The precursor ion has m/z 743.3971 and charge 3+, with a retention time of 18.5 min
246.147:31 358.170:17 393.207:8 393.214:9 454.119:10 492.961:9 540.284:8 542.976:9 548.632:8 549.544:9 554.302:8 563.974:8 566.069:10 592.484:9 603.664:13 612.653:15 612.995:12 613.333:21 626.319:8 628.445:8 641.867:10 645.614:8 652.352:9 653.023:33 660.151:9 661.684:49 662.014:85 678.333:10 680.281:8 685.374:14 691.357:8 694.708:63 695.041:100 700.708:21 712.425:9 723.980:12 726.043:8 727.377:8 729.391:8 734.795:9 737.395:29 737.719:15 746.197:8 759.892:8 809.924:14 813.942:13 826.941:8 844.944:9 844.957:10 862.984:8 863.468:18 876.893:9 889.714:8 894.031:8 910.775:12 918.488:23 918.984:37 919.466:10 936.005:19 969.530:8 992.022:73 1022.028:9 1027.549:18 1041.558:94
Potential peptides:
1) GKGDPKKPRGKMSSYAFFVQ, 0.90
Molecular formula: C101H158N28O27S; Matched intensity: 32%; Protein: High mobility group protein B1 (Hmgb1, P63158); Position in protein: 2-21; Taxon: Mus musculus
Ions assigned: 1041.56 b19(2+); 992.02 b18(2+); 918.98 b17(2+) 13C; 246.15 y2; 737.40 precursor-18(3+); 918.49 b17(2+); 936.01 y16(2+); 358.17 b4; 737.72 precursor-17(3+); 393.21 y3; 1022.03 y18(2+); 844.94 b16(2+); 540.28 y4

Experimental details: Sample: Mus musculus. Sample details: material: liver; extract: endogenous peptide extract. There was no protease digestion in this experiment. The instrument in this experiment was timsTOF HT.